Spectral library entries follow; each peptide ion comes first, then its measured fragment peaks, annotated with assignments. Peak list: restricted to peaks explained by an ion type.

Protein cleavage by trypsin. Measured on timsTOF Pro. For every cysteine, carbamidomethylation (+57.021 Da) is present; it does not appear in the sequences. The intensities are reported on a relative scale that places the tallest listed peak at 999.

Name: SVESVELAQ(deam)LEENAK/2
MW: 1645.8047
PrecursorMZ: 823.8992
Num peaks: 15
298.135 136 b3-H2O
316.148 104 b3
385.169 291 b4-H2O
403.178 295 b4
461.228 155 y4
484.235 636 b5-H2O
573.245 109 y5-NH3
590.272 178 y5
631.282 527 b6
703.357 374 y6
744.372 201 b7
832.392 814 y7
903.433 999 y8
1016.509 826 y9
1145.558 545 y10
How sure: confident